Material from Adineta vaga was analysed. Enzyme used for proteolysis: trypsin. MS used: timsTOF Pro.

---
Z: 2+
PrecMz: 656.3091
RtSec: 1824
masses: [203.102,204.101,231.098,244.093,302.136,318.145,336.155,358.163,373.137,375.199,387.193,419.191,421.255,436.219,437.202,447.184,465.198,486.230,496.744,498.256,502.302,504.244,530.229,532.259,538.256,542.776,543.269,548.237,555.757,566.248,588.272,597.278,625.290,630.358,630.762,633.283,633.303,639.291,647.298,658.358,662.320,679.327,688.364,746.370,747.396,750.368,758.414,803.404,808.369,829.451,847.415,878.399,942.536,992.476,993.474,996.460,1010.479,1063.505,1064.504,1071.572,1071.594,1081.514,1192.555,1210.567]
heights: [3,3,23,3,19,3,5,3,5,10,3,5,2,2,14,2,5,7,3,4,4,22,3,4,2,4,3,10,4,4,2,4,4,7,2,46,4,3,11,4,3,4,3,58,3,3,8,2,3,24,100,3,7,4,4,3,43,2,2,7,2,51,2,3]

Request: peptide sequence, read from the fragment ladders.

The precursor, m/z 656.3091 with charge state 2+, has neutral mass 1310.604 Da.

y series, read from the C-terminus, starting from water plus a proton (19.018):
y(n) 375.199: +356.181 = an open gap
y(n) 504.244: +129.045 = E
y(n) 633.283: +129.039 = E
y(n) 746.370: +113.087 = L/I
y(n) 847.415: +101.045 = T
y(n) 1010.479: +163.064 = Y
y(n) 1081.514: +71.035 = A
y(n) 1210.567: +129.053 = E
From the final y ion to the whole peptide (MH+): 101.04 = T

b series, N-terminal residue first, counted from a proton (1.007):
b2 231.098: +230.091 = a gap that fits E + T, or M + V (order open)
b3 302.136: +71.038 = A
b4 465.198: +163.062 = Y
b5 566.248: +101.050 = T
b6 679.327: +113.079 = L/I
b7 808.369: +129.042 = E

These steps get as far as TEAYTLEE<gap 356.181>, leaving the gaps open. Leu and Ile weigh the same, so both are written L.

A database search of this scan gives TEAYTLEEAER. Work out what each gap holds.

356.181: AER, 356.181 by calculation
Whole peptide: calculated 1310.599 Da, measured 1310.604.

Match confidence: 99%
Peaks accounted for: a2 (203.10), b2 (231.10), b3 (302.14), internal AYT-H2O (318.15), internal AYT (336.16), y3 (375.20), a4 (437.20), b4-H2O (447.18), b4 (465.20), y4-H2O (486.23), y8-H2O++ (496.74), y4 (504.24), y9-H2O++ (532.26), b5-H2O (548.24), b5 (566.25), y10-NH3++ (597.28), y5 (633.28), parent-H2O++ (647.30), b6 (679.33), y6 (746.37), b7 (808.37), y7 (847.42), y8-H2O (992.48), y8-H2O M+1 (993.47), y8 (1010.48), y9-H2O (1063.51), y9-NH3 (1064.50), y9 (1081.51), y10-H2O (1192.56), y10 (1210.57)